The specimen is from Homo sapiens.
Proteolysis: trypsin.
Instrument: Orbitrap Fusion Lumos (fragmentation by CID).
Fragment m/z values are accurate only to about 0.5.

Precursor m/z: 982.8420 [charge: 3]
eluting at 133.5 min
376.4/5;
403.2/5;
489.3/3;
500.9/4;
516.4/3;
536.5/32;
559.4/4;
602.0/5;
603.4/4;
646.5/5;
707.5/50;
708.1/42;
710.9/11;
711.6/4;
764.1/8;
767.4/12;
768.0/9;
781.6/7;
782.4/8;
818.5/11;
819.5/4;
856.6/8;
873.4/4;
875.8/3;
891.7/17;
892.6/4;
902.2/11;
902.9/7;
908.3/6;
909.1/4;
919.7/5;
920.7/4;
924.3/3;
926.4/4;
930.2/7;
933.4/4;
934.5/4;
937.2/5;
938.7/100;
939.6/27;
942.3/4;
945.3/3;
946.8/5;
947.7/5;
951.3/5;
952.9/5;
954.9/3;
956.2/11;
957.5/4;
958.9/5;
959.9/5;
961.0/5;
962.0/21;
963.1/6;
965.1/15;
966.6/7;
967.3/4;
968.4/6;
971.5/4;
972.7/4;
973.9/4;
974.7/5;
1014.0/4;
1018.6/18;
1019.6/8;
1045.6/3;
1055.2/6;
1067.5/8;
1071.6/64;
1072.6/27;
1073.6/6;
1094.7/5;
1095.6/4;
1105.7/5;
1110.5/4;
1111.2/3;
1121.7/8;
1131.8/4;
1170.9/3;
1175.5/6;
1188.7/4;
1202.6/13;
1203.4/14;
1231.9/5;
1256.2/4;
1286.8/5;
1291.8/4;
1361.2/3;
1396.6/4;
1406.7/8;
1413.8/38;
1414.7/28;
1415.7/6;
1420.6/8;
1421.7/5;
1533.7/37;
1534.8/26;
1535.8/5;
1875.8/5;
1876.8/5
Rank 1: (tmt)-DLC(cam)SITVSGEEIPNMPPEMQLK(tmt) 0.99
Mass error: +3.0 ppm; Share of listed intensity explained: 56%; Bonds covered: 12 of 21; Protein match: Glomulin (GLMN, Q92990); Protein positions: 535-556; Neutral mass: 2945.504 Da; Order not shown by the fragments: D1-S4, T6-V7, G9-E10, P13-N14, P17-Q20
Peak identities: 376.4: y1, 489.3: y2, 536.5: y7(2+), 707.5: y10(2+), 710.9: b11(2+), 764.1: y11(2+), 767.4: b12(2+), 818.5: b5, 938.7: b15(2+), 956.2: y15-H2O(2+), 965.1: y15(2+), 974.7: y6, 1018.6: b7, 1019.6: b7 13C, 1071.6: y7, 1072.6: y7 13C, 1105.7: b8, 1121.7: y18(2+), 1202.6: y8, 1291.8: b10, 1413.8: y10, 1414.7: y10 13C, 1420.6: b11, 1421.7: b11 13C, 1533.7: b12, 1534.8: b12 13C, 1875.8: b15, 1876.8: b15 13C